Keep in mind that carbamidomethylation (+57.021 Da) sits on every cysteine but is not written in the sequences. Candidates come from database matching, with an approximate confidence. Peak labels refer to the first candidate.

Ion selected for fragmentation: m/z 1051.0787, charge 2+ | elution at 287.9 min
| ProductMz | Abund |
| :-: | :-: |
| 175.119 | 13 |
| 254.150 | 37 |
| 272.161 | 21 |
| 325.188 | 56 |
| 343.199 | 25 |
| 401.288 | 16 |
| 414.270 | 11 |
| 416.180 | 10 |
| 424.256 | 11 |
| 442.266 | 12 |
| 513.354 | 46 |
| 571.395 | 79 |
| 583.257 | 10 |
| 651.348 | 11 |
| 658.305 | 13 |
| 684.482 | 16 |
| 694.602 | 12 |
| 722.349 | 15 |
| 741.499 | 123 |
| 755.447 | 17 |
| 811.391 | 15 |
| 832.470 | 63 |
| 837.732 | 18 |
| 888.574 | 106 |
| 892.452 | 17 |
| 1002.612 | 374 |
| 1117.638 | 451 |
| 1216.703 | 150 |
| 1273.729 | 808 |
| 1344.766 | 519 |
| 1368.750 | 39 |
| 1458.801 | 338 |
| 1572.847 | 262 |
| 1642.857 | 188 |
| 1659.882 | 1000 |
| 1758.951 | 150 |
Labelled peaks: {"175.119": "y1 +R", "401.288": "y3 +LL", "571.395": "y5 +GL", "684.482": "y6 +L", "741.499": "y7 +G", "888.574": "y8 +F", "1002.612": "y9 +N", "1117.638": "y10 +D", "1216.703": "y11 +V", "1273.729": "y12 +G", "1344.766": "y13 +A", "1458.801": "y14 +N", "1572.847": "y15 +N", "1659.882": "y16 +S", "1758.951": "y17 +V", "272.161": "b3 +GLT", "343.199": "b4 +A", "442.266": "b5 +V", "1642.857": "y16-NH3", "254.150": "b3-H2O", "325.188": "b4-H2O", "424.256": "b5-H2O", "811.391": "b9-NH3", "414.270": "a5"}
Ranked matches:
  GLTAVSNNAGVDNFGLGLLLR - near certain
Modified residues: none; Chemical formula: C92H153N27O29; Mass error: +4.8 ppm; Intensity explained: 95%; Backbone bonds with an ion: 16 of 20; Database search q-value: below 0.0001; From protein: Succinyl-CoA:3-ketoacid coenzyme A transferase 1, mitochondrial (OXCT1, P55809); Protein positions: 84-104; Protein's organism: Homo sapiens; Neutral mass: 2100.143 Da; Residues the ladder does not order: G1-T3, G17-L18

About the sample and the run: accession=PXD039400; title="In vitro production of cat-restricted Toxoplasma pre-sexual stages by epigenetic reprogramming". Species in the dataset: Homo sapiens and Toxoplasma gondii RH. Experimental condition: strain: RH AP2XII-1 mAID / AP2XI-2 mAID; material: infected human foreskin fibroblast cells; genotype: AP2XII-1 and AP2XI-2 conditional double knockdown (auxin-inducible degron); treatment: indole-3-acetic acid (AP2 depletion); time: 48 h; medium: DMEM with 10% fetal bovine serum. Proteolysis: trypsin. Instrument used: Q Exactive HF.